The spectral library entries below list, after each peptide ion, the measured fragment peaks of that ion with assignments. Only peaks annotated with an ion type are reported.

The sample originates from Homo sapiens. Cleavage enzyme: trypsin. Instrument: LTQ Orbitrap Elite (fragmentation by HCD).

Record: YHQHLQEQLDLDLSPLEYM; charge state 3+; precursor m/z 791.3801
136.076/100 (Y immonium);150.059/24 (y_1);173.129/5 (int(LS-CO));183.150/27 (int(PL-CO));185.092/7 (int(SP));
201.124/20 (int(LS));211.145/31 (int(PL));215.140/10 (int(LE-CO));229.118/9 (int(LD));243.134/8 (int(LE));
301.130/8 (b_2);313.123/21 (y_2);340.188/22 (int(PLE));532.750/15 (b_8++);589.292/7 (b_9++);
638.297/5 (b_10-NH3++);646.806/26 (b_10++);679.331/8 (b_5);760.862/20 (b_12++);807.393/8 (b_6);
851.914/6 (b_14-H2O++);936.430/7 (b_7);1064.492/6 (b_8);1292.613/6 (b_10)
Assignment confidence: very high

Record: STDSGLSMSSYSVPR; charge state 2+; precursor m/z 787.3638
136.076/8 (Y immonium);158.093/6 (y_1-NH3);161.093/10 (a_2);171.077/20 (b_2-H2O);175.120/19 (y_1);
189.087/11 (b_2);203.067/9 (int(DS));242.077/13 (int(DSG-H2O));255.146/14 (y_2-NH3);258.146/7 (int(SGL));
260.089/9 (int(DSG));272.173/44 (y_2);286.104/17 (b_3-H2O);304.115/9 (b_3);345.178/5 (int(SGLS));
430.159/7 (b_5-H2O);448.169/7 (b_5);458.273/11 (y_4);621.337/9 (y_5);708.370/15 (y_6);
795.402/51 (y_7);926.441/34 (y_8);995.470/7 (y_9-H2O);1013.475/100 (y_9);1126.560/17 (y_10);
1183.579/27 (y_11);1270.609/18 (y_12);1385.634/12 (y_13)
Assignment confidence: very high

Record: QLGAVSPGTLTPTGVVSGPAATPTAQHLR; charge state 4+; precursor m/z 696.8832
155.082/9 (int(PG));169.098/10 (int(PA));171.113/15 (int(LG));175.120/14 (y_1);199.108/16 (int(TP));
214.156/19 (a_2);226.119/9 (int(GPA));238.119/29 (int(PGT-H2O));240.135/9 (int(PAA));242.150/12 (b_2);
256.130/31 (int(PGT));282.145/9 (b_3-NH3);353.182/21 (b_4-NH3);355.198/34 (int(AVSP));370.211/9 (b_4);
411.734/21 (y_7++);425.265/10 (y_3);452.252/15 (b_5-NH3);454.268/13 (int(PTGVV));470.263/9 (int(PGTLT));
538.301/12 (b_6-H2O);539.286/15 (b_6-NH3);556.312/9 (b_6);624.360/10 (y_5);725.407/11 (y_6);
793.422/14 (b_9-H2O);811.434/10 (b_9);822.460/100 (y_7);880.481/12 (y_18++);923.509/32 (y_8);
994.546/18 (y_9);1162.636/25 (y_11);1219.657/23 (y_12);1306.690/35 (y_13);1405.758/15 (y_14)
Assignment confidence: very high